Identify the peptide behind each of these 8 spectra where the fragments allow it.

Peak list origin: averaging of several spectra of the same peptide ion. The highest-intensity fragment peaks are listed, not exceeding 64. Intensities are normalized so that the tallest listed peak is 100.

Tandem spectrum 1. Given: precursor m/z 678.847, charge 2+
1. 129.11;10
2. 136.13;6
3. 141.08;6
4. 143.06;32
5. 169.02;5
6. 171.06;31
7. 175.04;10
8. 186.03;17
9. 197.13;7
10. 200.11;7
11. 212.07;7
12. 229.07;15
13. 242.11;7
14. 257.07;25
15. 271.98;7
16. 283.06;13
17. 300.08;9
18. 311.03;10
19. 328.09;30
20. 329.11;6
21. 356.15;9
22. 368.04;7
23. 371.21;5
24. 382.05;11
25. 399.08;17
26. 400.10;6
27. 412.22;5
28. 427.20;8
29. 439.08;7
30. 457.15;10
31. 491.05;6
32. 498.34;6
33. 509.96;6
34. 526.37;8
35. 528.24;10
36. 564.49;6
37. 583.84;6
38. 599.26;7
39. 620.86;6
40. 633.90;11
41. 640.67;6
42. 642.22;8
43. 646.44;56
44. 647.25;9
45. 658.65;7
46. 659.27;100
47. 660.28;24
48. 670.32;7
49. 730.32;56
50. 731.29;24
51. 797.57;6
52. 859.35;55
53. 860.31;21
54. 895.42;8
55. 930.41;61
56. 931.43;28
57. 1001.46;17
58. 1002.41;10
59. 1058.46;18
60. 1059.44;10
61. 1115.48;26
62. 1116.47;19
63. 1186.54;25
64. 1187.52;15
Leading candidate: AVAGGAAEAPASTGAR, 99%
Modifications: none | Elemental formula: C55H93N19O21
Assigned peaks:
1. 129.11;10 "n/a"
2. 136.13;6 "n/a"
3. 141.08;6 "n/a"
4. 143.06;32 "a2"
5. 169.02;5 "n/a"
6. 171.06;31 "b2"
7. 175.04;10 "y1"
8. 186.03;17 "n/a"
9. 197.13;7 "n/a"
10. 200.11;7 "n/a"
11. 212.07;7 "n/a"
12. 229.07;15 "y2-NH3"
13. 242.11;7 "b3"
14. 257.07;25 "n/a"
15. 271.98;7 "n/a"
16. 283.06;13 "n/a"
17. 300.08;9 "n/a"
18. 311.03;10 "n/a"
19. 328.09;30 "a5"
20. 329.11;6 "n/a"
21. 356.15;9 "b5"
22. 368.04;7 "n/a"
23. 371.21;5 "n/a"
24. 382.05;11 "n/a"
25. 399.08;17 "n/a"
26. 400.10;6 "n/a"
27. 412.22;5 "n/a"
28. 427.20;8 "b6"
29. 439.08;7 "n/a"
30. 457.15;10 "n/a"
31. 491.05;6 "n/a"
32. 498.34;6 "b7"
33. 509.96;6 "n/a"
34. 526.37;8 "n/a"
35. 528.24;10 "n/a"
36. 564.49;6 "n/a"
37. 583.84;6 "n/a"
38. 599.26;7 "a8"
39. 620.86;6 "n/a"
40. 633.90;11 "n/a"
41. 640.67;6 "n/a"
42. 642.22;8 "y7-NH3"
43. 646.44;56 "n/a"
44. 647.25;9 "n/a"
45. 658.65;7 "n/a"
46. 659.27;100 "y7"
47. 660.28;24 "y7 M+1"
48. 670.32;7 "n/a"
49. 730.32;56 "y8"
50. 731.29;24 "y8 M+1"
51. 797.57;6 "n/a"
52. 859.35;55 "y9"
53. 860.31;21 "y9 M+1"
54. 895.42;8 "n/a"
55. 930.41;61 "y10"
56. 931.43;28 "y10 M+1"
57. 1001.46;17 "y11"
58. 1002.41;10 "y11 M+1"
59. 1058.46;18 "y12"
60. 1059.44;10 "y12 M+1"
61. 1115.48;26 "y13"
62. 1116.47;19 "y13 M+1"
63. 1186.54;25 "y14"
64. 1187.52;15 "y14 M+1"

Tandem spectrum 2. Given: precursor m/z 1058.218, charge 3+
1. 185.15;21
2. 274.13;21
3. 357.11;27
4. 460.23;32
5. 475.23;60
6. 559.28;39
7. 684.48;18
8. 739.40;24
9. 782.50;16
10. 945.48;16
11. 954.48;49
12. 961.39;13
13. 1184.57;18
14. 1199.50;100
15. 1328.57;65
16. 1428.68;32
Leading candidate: AALLGFVGAPWTIATYIVEGGMTNTYTNIK, 60%
Assigned peaks:
1. 185.15;21 "b4++"
2. 274.13;21 "n/a"
3. 357.11;27 "y3-NH3"
4. 460.23;32 "n/a"
5. 475.23;60 "y4"
6. 559.28;39 "n/a"
7. 684.48;18 "n/a"
8. 739.40;24 "y6"
9. 782.50;16 "b9-H2O"
10. 945.48;16 "n/a"
11. 954.48;49 "y8"
12. 961.39;13 "n/a"
13. 1184.57;18 "b12"
14. 1199.50;100 "y11"
15. 1328.57;65 "y12"
16. 1428.68;32 "n/a"

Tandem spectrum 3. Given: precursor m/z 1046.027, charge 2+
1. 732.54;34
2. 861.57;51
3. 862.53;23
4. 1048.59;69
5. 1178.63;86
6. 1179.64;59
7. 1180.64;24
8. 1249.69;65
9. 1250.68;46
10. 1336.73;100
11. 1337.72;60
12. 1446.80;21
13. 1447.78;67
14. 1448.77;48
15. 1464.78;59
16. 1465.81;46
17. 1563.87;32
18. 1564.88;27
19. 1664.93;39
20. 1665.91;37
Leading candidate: DLVVTVQSAMGEEQIC[Carbamidomethyl]ALK, 90%
Modifications: carbamidomethylation on C16 | Elemental formula: C88H151N23O31S2
Assigned peaks:
1. 732.54;34 "y6"
2. 861.57;51 "y7"
3. 862.53;23 "y7 M+1"
4. 1048.59;69 "n/a"
5. 1178.63;86 "y10"
6. 1179.64;59 "y10 M+1"
7. 1180.64;24 "n/a"
8. 1249.69;65 "y11"
9. 1250.68;46 "y11 M+1"
10. 1336.73;100 "y12"
11. 1337.72;60 "y12 M+1"
12. 1446.80;21 "y13-H2O"
13. 1447.78;67 "y13-NH3"
14. 1448.77;48 "y13-NH3 M+1"
15. 1464.78;59 "y13"
16. 1465.81;46 "y13 M+1"
17. 1563.87;32 "y14"
18. 1564.88;27 "y14 M+1"
19. 1664.93;39 "y15"
20. 1665.91;37 "y15 M+1"

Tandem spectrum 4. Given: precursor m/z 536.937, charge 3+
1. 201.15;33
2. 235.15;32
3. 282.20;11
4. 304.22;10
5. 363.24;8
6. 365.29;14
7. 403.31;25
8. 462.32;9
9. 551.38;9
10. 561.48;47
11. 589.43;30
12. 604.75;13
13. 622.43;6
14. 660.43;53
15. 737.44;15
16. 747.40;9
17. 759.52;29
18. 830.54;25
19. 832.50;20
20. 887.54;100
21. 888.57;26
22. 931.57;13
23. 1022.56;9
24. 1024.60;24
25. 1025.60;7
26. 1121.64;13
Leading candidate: EAVTSPHGAVAADDLR, 99%
Modifications: none | Elemental formula: C67H109N21O25
Assigned peaks:
1. 201.15;33 "b2"
2. 235.15;32 "n/a"
3. 282.20;11 "b3-H2O"
4. 304.22;10 "n/a"
5. 363.24;8 "n/a"
6. 365.29;14 "n/a"
7. 403.31;25 "y3"
8. 462.32;9 "n/a"
9. 551.38;9 "n/a"
10. 561.48;47 "y11++"
11. 589.43;30 "y5"
12. 604.75;13 "y12++"
13. 622.43;6 "n/a"
14. 660.43;53 "y6"
15. 737.44;15 "n/a"
16. 747.40;9 "n/a"
17. 759.52;29 "y7"
18. 830.54;25 "y8"
19. 832.50;20 "b9-H2O"
20. 887.54;100 "y9"
21. 888.57;26 "y9 M+1"
22. 931.57;13 "b10-H2O"
23. 1022.56;9 "n/a"
24. 1024.60;24 "y10"
25. 1025.60;7 "y10 M+1"
26. 1121.64;13 "y11"

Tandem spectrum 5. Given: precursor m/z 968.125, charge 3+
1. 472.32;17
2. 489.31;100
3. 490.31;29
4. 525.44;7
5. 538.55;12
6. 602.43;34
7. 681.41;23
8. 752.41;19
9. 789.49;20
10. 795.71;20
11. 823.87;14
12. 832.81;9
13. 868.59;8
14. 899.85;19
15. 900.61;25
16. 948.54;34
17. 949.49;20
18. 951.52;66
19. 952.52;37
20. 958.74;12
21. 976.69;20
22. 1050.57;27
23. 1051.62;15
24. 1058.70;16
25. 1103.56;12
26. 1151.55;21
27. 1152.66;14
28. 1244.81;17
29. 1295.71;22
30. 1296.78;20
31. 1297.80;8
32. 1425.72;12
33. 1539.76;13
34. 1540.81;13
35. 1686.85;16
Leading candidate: EGVEHFAPVHLFDEGSTVYWIPC[Carbamidomethyl]GR, 90%
Modifications: carbamidomethylation on C23 | Elemental formula: C133H188N34O38S
Assigned peaks:
1. 472.32;17 "y4-NH3"
2. 489.31;100 "y4"
3. 490.31;29 "y4 M+1"
4. 525.44;7 "n/a"
5. 538.55;12 "n/a"
6. 602.43;34 "y5"
7. 681.41;23 "b6-H2O"
8. 752.41;19 "b7-H2O"
9. 789.49;20 "n/a"
10. 795.71;20 "b14-H2O++"
11. 823.87;14 "b15-H2O++"
12. 832.81;9 "b15++"
13. 868.59;8 "n/a"
14. 899.85;19 "n/a"
15. 900.61;25 "y15++"
16. 948.54;34 "b9-H2O"
17. 949.49;20 "b9-H2O M+1"
18. 951.52;66 "y7"
19. 952.52;37 "y7 M+1"
20. 958.74;12 "n/a"
21. 976.69;20 "b18++"
22. 1050.57;27 "y8"
23. 1051.62;15 "y8 M+1"
24. 1058.70;16 "n/a"
25. 1103.56;12 "b10"
26. 1151.55;21 "y9"
27. 1152.66;14 "y9 M+1"
28. 1244.81;17 "y21++"
29. 1295.71;22 "y11"
30. 1296.78;20 "y11 M+1"
31. 1297.80;8 "n/a"
32. 1425.72;12 "n/a"
33. 1539.76;13 "y13"
34. 1540.81;13 "y13 M+1"
35. 1686.85;16 "y14"

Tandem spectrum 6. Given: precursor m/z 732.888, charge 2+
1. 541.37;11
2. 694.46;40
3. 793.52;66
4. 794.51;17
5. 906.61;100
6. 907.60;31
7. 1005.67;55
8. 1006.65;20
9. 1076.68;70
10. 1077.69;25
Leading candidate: DSSVAVIVFDVASR, 90%
Modifications: none | Elemental formula: C64H105N17O22
Assigned peaks:
1. 541.37;11 "b6-H2O"
2. 694.46;40 "y6"
3. 793.52;66 "y7"
4. 794.51;17 "y7 M+1"
5. 906.61;100 "y8"
6. 907.60;31 "y8 M+1"
7. 1005.67;55 "y9"
8. 1006.65;20 "y9 M+1"
9. 1076.68;70 "y10"
10. 1077.69;25 "y10 M+1"

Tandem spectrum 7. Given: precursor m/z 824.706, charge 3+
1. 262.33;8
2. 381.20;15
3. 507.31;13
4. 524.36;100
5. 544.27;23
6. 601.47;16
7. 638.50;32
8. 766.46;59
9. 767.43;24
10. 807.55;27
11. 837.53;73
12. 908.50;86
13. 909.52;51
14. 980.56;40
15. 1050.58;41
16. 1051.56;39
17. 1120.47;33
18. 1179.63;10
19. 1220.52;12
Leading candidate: DDADHPDSPTSVGGAAAAAELPHDR, 90%
Modifications: none | Elemental formula: C101H154N32O41
Assigned peaks:
1. 262.33;8 "n/a"
2. 381.20;15 "n/a"
3. 507.31;13 "y4-NH3"
4. 524.36;100 "y4"
5. 544.27;23 "n/a"
6. 601.47;16 "n/a"
7. 638.50;32 "n/a"
8. 766.46;59 "y6"
9. 767.43;24 "y6 M+1"
10. 807.55;27 "n/a"
11. 837.53;73 "y7"
12. 908.50;86 "y8"
13. 909.52;51 "y8 M+1"
14. 980.56;40 "n/a"
15. 1050.58;41 "y10"
16. 1051.56;39 "n/a"
17. 1120.47;33 "b11-H2O"
18. 1179.63;10 "n/a"
19. 1220.52;12 "n/a"

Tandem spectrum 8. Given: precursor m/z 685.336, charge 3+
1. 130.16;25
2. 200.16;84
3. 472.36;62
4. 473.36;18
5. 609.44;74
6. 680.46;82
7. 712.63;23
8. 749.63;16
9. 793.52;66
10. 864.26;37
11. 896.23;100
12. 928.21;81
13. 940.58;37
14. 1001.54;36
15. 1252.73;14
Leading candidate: AQGVFHVDM[Oxidation]IM[Oxidation]LAHNPGGK, 90%
Modifications: oxidation on M9 and oxidation on M11 | Elemental formula: C89H140N26O26S2
Assigned peaks:
1. 130.16;25 "y1-NH3"
2. 200.16;84 "b2"
3. 472.36;62 "y5"
4. 473.36;18 "y5 M+1"
5. 609.44;74 "y6"
6. 680.46;82 "y7"
7. 712.63;23 "n/a"
8. 749.63;16 "n/a"
9. 793.52;66 "y8"
10. 864.26;37 "n/a"
11. 896.23;100 "n/a"
12. 928.21;81 "y17++"
13. 940.58;37 "y9"
14. 1001.54;36 "b9"
15. 1252.73;14 "n/a"

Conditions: Biological source: Zea mays. Note that fragmentation was by HCD. Fragment masses are of low resolution, good to about 0.5 m/z.